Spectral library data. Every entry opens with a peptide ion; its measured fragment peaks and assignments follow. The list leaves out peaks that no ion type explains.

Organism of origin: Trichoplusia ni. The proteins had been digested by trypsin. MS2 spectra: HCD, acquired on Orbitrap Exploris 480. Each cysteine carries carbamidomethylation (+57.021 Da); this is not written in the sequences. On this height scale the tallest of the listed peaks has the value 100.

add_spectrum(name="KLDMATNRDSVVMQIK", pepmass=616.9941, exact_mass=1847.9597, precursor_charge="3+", mass_to_charge=[129.103, 130.087, 147.114, 224.178, 242.188, 260.108, 260.199, 340.190, 373.191, 388.260, 519.300, 611.323, 657.336, 665.849, 681.373, 731.369, 746.894, 795.403, 795.899, 804.402, 804.478, 852.442, 860.948, 1461.711], rel=[100, 20, 38, 7, 7, 10, 20, 6, 6, 7, 10, 9, 7, 28, 8, 14, 18, 7, 12, 44, 5, 5, 32, 10], annotation=["y1-H2O+", "y1-NH3+", "y1+", "b2-H2O+", "b2+", "MQ internal", "y2+", "b3-NH3+", "MQI internal", "y3+", "y4+", "precursor-NH3+++", "b12-NH3++", "b12++", "y12++", "b13++", "y13++", "b14++", "y14-NH3++", "y14++", "y7+", "y15-NH3++", "y15++", "b13+"])
Confidence: 99%

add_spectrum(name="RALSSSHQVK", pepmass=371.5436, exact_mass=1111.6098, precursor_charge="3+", mass_to_charge=[129.103, 130.087, 147.114, 157.062, 175.073, 200.152, 225.100, 228.147, 246.183, 256.155, 266.126, 299.670, 313.237, 341.232, 343.186, 353.159, 356.231, 357.214, 361.193, 365.196, 365.542, 374.241, 400.269, 410.254, 425.221, 428.264, 434.228, 440.192, 452.228, 487.302, 497.287, 511.302, 515.297, 574.335, 584.319, 598.336, 602.330, 685.366, 711.397, 739.390, 772.400], rel=[100, 80, 54, 30, 19, 10, 18, 59, 10, 44, 45, 21, 34, 91, 9, 21, 31, 33, 13, 11, 14, 25, 14, 40, 13, 44, 81, 10, 10, 18, 26, 44, 41, 35, 25, 30, 81, 14, 13, 53, 12], annotation=["y1-H2O+", "y1-NH3+", "y1+", "SS-H2O internal", "SS internal", "a2+", "SH internal", "b2+", "y2+", "y4++", "HQ internal", "y5++", "a3+", "b3+", "y6++", "SHQ internal", "y3-H2O+", "y3-NH3+", "b7-H2O++", "HQV internal", "precursor-H2O+++", "y3+", "a4+", "b4-H2O+", "b8-H2O++", "b4+", "b8++", "SSHQ internal", "SHQV internal", "a5+", "b5-H2O+", "y4+", "b5+", "a6+", "b6-H2O+", "y5+", "b6+", "y6+", "a7+", "b7+", "y7+"])
Confidence: 99%

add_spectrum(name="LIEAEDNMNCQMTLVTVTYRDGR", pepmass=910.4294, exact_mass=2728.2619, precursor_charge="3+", mass_to_charge=[173.094, 175.120, 183.078, 199.182, 201.088, 215.141, 227.177, 230.079, 232.142, 243.135, 312.120, 314.174, 330.133, 347.170, 356.220, 384.194, 427.258, 443.218, 484.255, 533.790, 556.301, 590.333, 640.856, 706.377, 750.359, 770.406, 849.425, 850.422, 898.934, 907.444, 950.479, 967.501, 972.962, 1021.475, 1029.985, 1049.546, 1078.994, 1087.501, 1143.015, 1152.022, 1179.034, 1187.540, 1188.040, 1243.059, 1252.063, 1263.685, 1308.603, 1309.109], rel=[6, 5, 5, 100, 8, 3, 48, 2, 45, 7, 3, 6, 5, 2, 19, 2, 6, 4, 7, 5, 3, 3, 7, 11, 5, 10, 3, 20, 6, 39, 7, 3, 19, 7, 40, 3, 7, 38, 10, 32, 4, 36, 60, 15, 54, 3, 3, 6], annotation=["EA-CO internal", "y1+", "EA-H2O internal", "a2+", "EA internal", "TL internal", "b2+", "DN internal", "y2+", "y4-H2O++", "EAE-H2O internal", "IEA internal", "EAE internal", "y3+", "b3+", "y6++", "b4+", "IEAE internal", "y8++", "y9++", "b5+", "y10++", "y11++", "y12++", "y6-NH3+", "y13++", "y7-NH3+", "y14++", "y15-NH3++", "y15++", "y8-NH3+", "y8+", "y16++", "y17-NH3++", "y17++", "y9-NH3+", "y18-NH3++", "y18++", "y19-H2O++", "y19++", "y20-NH3++", "y20++", "y20++ iso1", "y21-H2O++", "y21++", "y11-NH3+", "y22++", "y22++ iso1"])
Confidence: 99%

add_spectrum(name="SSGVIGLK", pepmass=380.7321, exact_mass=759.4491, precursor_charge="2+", mass_to_charge=[129.103, 130.088, 147.077, 147.114, 175.073, 317.222, 430.306, 529.374, 586.396, 673.427], rel=[39, 24, 97, 29, 42, 67, 63, 32, 100, 27], annotation=["y1-H2O+", "y1-NH3+", "a2+", "y1+", "b2+", "y3+", "y4+", "y5+", "y6+", "y7+"])
Confidence: 99%